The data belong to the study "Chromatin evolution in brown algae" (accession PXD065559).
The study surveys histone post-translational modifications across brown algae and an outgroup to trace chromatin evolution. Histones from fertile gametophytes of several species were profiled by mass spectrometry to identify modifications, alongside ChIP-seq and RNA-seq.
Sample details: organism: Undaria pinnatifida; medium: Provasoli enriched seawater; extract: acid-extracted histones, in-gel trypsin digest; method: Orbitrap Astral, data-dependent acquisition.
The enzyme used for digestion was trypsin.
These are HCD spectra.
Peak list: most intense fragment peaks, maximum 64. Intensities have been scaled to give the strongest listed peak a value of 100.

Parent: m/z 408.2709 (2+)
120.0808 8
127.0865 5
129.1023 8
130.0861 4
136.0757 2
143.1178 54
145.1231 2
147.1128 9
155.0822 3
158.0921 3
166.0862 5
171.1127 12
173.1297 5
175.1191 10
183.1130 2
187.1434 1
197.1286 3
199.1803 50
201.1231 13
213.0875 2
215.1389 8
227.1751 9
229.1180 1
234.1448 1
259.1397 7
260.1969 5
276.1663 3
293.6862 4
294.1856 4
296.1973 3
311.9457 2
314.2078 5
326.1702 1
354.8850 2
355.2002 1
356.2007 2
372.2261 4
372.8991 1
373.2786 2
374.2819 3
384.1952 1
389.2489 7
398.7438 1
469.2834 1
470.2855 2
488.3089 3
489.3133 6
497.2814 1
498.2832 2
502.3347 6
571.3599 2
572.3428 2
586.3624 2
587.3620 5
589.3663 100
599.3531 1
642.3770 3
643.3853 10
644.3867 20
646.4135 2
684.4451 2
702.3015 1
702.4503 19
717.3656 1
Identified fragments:
m/z 589.3663: y5
m/z 199.1803: a2
m/z 702.4503: y6
m/z 201.1231: int(IS)
m/z 175.1191: y1
m/z 227.1751: b2
m/z 215.1389: int(LT)
m/z 389.2489: y3
m/z 259.1397: y2-NH3
m/z 502.3347: y4
m/z 314.2078: b3
m/z 173.1297: int(IS-CO)
m/z 372.2261: y3-NH3
m/z 276.1663: y2
m/z 158.0921: y1-NH3
m/z 296.1973: b3-H2O
m/z 197.1286: int(LT-H2O)
m/z 684.4451: y6-H2O
m/z 572.3428: y5-NH3
m/z 183.1130: int(IS-H2O)
m/z 571.3599: y5-H2O
m/z 187.1434: int(LT-CO)
What it could be:
1. IISLLTR, 0.99
Formula: C37H70N10O10
Theoretical neutral mass: 814.5276 Da
Share of listed intensity explained: 56%
Measured neutral mass: 814.527 Da